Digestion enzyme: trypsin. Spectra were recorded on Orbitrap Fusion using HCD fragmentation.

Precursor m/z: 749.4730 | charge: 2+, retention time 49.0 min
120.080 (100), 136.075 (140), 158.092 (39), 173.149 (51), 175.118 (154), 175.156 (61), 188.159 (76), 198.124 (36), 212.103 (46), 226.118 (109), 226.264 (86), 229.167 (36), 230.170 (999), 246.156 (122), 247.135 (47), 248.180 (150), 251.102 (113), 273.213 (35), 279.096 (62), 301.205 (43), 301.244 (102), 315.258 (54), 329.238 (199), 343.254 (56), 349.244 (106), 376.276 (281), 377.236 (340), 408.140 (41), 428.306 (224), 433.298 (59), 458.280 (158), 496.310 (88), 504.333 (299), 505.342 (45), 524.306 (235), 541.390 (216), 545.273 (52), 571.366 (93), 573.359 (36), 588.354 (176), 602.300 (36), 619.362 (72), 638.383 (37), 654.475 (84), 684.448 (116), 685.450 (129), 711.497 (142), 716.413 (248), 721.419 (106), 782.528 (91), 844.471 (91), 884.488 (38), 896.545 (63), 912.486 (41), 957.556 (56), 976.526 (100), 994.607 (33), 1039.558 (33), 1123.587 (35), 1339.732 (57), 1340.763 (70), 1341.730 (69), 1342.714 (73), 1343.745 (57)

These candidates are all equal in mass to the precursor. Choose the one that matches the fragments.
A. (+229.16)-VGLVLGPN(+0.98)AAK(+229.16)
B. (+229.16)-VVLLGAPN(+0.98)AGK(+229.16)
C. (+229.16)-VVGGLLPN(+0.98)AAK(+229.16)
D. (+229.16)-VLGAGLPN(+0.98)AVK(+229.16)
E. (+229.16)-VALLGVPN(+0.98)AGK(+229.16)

Answer: B, (+229.16)-VVLLGAPN(+0.98)AGK(+229.16).

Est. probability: 99%
Labelled peaks: y1 +K(+229.16) at 376.276, y2 +G at 433.298, y3 +A at 504.333, y4 +N(+0.98) at 619.362, y5 +P at 716.413, y7 +GA at 844.471, y8 +L at 957.556, b1 +(+229.16)-V at 329.238, b2 +V at 428.306, b3 +L at 541.390, b4 +L at 654.475, b5 +G at 711.497, b6 +A at 782.528, b8 +PN(+0.98) at 994.607, a1 at 301.244, GAP internal at 226.118, tag ion at 230.170